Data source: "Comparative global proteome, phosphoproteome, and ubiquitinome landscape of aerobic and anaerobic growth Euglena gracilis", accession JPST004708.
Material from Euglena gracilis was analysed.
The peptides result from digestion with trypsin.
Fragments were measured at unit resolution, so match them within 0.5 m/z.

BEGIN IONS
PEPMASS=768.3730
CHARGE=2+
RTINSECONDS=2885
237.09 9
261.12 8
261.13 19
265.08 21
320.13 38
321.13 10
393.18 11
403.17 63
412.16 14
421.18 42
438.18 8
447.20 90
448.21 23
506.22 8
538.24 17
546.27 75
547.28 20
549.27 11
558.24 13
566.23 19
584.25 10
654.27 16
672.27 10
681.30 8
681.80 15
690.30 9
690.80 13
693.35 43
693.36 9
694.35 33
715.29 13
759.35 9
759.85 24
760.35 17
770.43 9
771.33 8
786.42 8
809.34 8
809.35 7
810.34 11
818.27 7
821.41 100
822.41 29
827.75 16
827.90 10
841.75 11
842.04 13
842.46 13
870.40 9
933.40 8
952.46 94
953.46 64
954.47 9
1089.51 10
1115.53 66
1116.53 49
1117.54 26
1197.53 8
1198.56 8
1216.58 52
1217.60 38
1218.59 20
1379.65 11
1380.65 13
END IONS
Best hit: GVYTYMQFVWNK
Assignment confidence: confident
Formula: C74H102N16O18S
Intensity explained: 69%
Cleavages seen: 9 of 11
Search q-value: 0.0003
Order taken from the database: G1-V2, N11-K12
What each peak is:
261.13  y2+
320.13  b3+
393.18  a4+
403.17  b4-H2O+
421.18  b4+
447.20  y3+
448.21  y3+ isotope
546.27  y4+
547.28  y4+ isotope
558.24  y8++
566.23  b5-H2O+
584.25  b5+
690.30  y10++
693.35  y5+
715.29  b6+
759.35  prec-H2O++
821.41  y6+
822.41  y6+ isotope
952.46  y7+
953.46  y7+ isotope
1089.51  b9+
1115.53  y8+
1116.53  y8+ isotope
1198.56  y9-H2O+
1216.58  y9+
1217.60  y9+ isotope
1379.65  y10+